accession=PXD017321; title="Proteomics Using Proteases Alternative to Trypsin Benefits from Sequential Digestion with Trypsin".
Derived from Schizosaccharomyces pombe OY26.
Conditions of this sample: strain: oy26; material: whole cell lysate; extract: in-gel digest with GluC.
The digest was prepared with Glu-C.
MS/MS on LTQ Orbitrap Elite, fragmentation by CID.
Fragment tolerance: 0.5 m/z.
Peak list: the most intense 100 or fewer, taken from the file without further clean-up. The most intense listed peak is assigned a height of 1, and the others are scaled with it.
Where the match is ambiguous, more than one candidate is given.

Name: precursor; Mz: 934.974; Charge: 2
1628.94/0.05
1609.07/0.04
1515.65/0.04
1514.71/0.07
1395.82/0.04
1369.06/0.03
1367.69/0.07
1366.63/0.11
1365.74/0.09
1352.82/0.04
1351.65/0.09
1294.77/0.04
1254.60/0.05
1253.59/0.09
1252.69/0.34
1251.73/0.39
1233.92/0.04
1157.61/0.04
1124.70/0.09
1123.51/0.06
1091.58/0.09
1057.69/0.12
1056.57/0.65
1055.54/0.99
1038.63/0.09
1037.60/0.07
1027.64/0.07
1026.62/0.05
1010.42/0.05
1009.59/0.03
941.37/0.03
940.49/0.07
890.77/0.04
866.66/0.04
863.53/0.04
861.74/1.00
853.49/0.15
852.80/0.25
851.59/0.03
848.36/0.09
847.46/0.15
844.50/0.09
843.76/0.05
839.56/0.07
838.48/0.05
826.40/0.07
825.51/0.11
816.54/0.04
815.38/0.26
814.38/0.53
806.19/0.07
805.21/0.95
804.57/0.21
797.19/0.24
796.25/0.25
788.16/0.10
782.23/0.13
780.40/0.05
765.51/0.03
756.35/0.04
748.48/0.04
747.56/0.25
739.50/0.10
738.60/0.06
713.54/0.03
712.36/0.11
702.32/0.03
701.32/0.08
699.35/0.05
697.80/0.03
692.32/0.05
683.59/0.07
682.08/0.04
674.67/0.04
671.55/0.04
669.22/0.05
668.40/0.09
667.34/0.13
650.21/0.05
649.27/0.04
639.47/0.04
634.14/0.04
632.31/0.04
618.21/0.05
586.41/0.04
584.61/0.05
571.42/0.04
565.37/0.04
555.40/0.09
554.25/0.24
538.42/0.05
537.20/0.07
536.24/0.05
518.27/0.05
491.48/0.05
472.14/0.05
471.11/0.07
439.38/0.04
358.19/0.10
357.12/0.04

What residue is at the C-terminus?
The residue is glutamate (E).

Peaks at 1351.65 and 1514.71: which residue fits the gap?
Observed 163.06, residue mass 163.06, matched to tyrosine (Y).

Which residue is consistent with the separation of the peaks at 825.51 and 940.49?
Peak-to-peak difference 114.98; matches aspartate (D), residue mass 115.03.

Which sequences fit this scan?
KILYGHLDDPVNQDIE
How sure: high

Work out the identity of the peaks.
618.21: y5+
814.38: y7+
1157.61: y10+
1351.65: y12+
1514.71: y13+
518.27: b4+
712.36: b6+
825.51: b7+
940.49: b8+
1055.54: b9+
1251.73: b11+
1365.74: b12+
747.56: b13++
861.74: b15++
358.19: y3-H2O+
699.35: y6-H2O+
667.34: y12-H2O++
1037.60: b9-H2O+
713.54: b6+ 13C
815.38: y7+ 13C
826.40: b7+ 13C
941.37: b8+ 13C
1056.57: b9+ 13C
1252.69: b11+ 13C
1352.82: y12+ 13C
1515.65: y13+ 13C

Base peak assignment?
m/z 861.74 corresponds to b15++, i.e. the first 15 residues (KILYGHLDDPVNQDI), charge 2+.

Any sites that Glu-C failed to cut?
Missed sites: 0.

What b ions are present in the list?
b4, b6, b7, b8, b9, b11, b12, b13 and b15.

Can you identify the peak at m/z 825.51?
The identity of the m/z 825.51 peak is b7+: the first 7 residues (KILYGHL), charge 1+.